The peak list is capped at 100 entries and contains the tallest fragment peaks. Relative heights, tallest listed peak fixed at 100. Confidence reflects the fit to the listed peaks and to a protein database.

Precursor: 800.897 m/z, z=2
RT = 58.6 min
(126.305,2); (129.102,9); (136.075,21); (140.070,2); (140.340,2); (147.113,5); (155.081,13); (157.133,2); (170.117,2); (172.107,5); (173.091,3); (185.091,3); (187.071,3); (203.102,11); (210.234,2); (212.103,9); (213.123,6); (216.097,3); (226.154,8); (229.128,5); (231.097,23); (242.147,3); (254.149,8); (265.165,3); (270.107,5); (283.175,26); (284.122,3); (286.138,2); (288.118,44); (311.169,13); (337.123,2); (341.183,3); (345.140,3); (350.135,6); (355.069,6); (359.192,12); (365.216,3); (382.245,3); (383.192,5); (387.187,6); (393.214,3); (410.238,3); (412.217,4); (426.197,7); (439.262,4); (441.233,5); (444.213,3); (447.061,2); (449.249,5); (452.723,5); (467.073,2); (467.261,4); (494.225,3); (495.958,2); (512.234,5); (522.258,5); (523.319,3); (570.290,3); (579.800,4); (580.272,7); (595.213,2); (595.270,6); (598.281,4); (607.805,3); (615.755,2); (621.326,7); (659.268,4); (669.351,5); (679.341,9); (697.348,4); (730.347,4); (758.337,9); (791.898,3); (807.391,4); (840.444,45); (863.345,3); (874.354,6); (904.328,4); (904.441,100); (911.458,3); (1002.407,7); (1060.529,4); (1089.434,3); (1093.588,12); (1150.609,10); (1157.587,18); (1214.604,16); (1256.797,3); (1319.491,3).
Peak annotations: y1-H2O+ at 129.10 | y1+ at 147.11 | internal-GP at 155.08 | internal-EG at 187.07 | a2+ at 203.10 | internal-GPG at 212.10 | b2+ at 231.10 | internal-VGP at 254.15 | b3-H2O+ at 270.11 | internal-PGE at 284.12 | internal-EGV at 286.14 | b3+ at 288.12 | internal-GVGP at 311.17 | a4+ at 359.19 | internal-VPGE at 383.19 | b4+ at 387.19 | y3+ at 393.21 | b5-H2O+ at 426.20 | b5+ at 444.21 | y8++ at 452.72 | internal-PGEVE at 512.23 | y4+ at 522.26 | y11-H2O++ at 570.29 | b7-H2O+ at 580.27 | b7+ at 598.28 | y12++ at 607.81 | y5+ at 621.33 | internal-PGEVEM[+15.9949] at 659.27 | a8+ at 669.35 | b8-H2O+ at 679.34 | b8+ at 697.35 | parent-H2O++ at 791.90 | y7+ at 807.39 | y8-CH4SO+ at 840.44 | y8+ at 904.44 | y10+ at 1060.53 | y11-CH4SO+ at 1093.59 | y12-CH4SO+ at 1150.61 | y11+ at 1157.59 | y12+ at 1214.60
Proposed peptide: TEGVGPGVPGEVEM[+15.9949]VK (0.99)
Monoisotopic mass: 1599.7814 Da | Share of listed intensity explained: 67% | Bond coverage: 12 of 15 | Source protein: Mitogen-activated protein kinase 3 (MAPK3, P27361) | Organism: Homo sapiens | Precursor neutral mass: 1599.779 Da | Order not shown by the fragments: T1-E2, G10-E11, M14-V15

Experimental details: The sample was prepared from Homo sapiens. Conditions of this sample: strain: hTERT ipn02.3 2lambda Schwann cell line; material: cultured Schwann cells; genotype: NF2 knockout; clone: NF2 knockout clone 3; medium: DMEM with 10% fetal bovine serum; extract: multiplexed kinase inhibitor bead (MIB) enrichment. Digestion enzyme: trypsin. The mass spectrometer used was Q Exactive HF, with HCD as the fragmentation method.